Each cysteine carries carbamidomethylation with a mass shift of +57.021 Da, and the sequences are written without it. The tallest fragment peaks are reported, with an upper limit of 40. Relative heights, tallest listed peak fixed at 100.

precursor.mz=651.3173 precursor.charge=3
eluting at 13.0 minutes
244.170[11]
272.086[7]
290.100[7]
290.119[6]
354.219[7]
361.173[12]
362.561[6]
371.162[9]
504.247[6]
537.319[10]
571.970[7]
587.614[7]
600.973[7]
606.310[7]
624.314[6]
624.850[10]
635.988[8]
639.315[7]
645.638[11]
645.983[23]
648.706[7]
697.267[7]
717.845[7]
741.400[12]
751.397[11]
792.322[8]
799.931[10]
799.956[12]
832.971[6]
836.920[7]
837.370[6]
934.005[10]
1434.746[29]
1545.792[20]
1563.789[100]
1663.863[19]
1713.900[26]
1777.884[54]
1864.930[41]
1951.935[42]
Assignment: SSDVEM[Oxidation]VDAEKSSAKQPK
Conf.: 0.90
Other possibilities: none found
Modifications: oxidation on M6
Calculated mass: 1950.9204 Da
Cleavages seen: 7 of 17
Neutral mass: 1950.930 Da
Order taken from the database: M6-D8, A9-Q16, P17-K18
Fragment ions: 244.170 (y2) | 272.086 (b3-H2O) | 290.100 (b3) | 354.219 (y3-H2O) | 371.162 (b4-H2O) | 537.319 (y10++) | 645.638 (prec-NH3+++) | 1434.746 (y13) | 1545.792 (y14-H2O) | 1563.789 (y14) | 1713.900 (y16-CH4SO) | 1777.884 (y16) | 1864.930 (y17)

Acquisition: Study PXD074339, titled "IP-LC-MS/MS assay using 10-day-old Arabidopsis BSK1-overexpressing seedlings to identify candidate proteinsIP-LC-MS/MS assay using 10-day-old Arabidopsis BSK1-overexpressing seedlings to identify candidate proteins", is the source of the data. The biological material was derived from Arabidopsis thaliana. Sample details: material: seedlings; time: 10 days; extract: anti-GFP immunoprecipitation. Digestion was done with trypsin. The instrument in this experiment was timsTOF Pro; ions were fragmented by CID.